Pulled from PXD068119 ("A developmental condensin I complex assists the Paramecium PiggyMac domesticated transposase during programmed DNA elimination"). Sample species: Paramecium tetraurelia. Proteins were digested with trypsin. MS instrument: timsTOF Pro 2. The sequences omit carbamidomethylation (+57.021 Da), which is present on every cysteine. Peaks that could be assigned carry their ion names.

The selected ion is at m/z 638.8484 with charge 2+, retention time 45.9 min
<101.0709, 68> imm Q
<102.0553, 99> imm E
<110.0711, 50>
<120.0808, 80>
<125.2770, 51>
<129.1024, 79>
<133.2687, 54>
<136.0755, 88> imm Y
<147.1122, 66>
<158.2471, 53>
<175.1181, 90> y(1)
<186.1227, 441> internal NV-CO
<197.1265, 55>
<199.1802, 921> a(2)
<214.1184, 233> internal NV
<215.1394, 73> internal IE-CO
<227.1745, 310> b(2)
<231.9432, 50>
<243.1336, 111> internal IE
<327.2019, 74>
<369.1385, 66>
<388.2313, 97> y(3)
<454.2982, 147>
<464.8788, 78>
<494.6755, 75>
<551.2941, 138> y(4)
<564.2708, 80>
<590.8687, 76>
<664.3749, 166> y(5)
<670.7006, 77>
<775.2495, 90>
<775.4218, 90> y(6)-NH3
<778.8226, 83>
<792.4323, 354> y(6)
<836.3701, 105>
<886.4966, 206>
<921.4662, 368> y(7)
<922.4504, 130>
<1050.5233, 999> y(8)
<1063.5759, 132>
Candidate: IIEEQLYNVR (99%)
Modified residues: none | Calculated mass: 1275.6823 Da | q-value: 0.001